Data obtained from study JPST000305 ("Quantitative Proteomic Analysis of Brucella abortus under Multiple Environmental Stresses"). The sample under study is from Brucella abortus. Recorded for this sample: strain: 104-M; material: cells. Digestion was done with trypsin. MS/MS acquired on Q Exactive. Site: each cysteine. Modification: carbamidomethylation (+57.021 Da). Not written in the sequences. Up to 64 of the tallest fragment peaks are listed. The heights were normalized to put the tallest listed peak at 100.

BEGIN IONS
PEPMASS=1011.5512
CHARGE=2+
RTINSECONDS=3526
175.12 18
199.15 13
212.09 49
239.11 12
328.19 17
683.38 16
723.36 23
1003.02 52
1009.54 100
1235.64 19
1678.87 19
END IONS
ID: VVEISELSRPPMPMPIAR
Assignment confidence: fairly high, 90%
PTMs: none; Error: +3.8 ppm; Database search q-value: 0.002; Protein: Omp28, immunoreactive 28 kDa outer membrane protein (omp28, F8WJR8); Species: Brucella abortus; Order not shown by the fragments: I4-E6, L7-R9, P10-A17
Peaks accounted for:
1009.54	y(9)
1003.02	precursor-17^2+
1235.64	y(11)-17
175.12	y(1)
328.19	b(3)
683.38	y(12)^2+
199.15	b(2)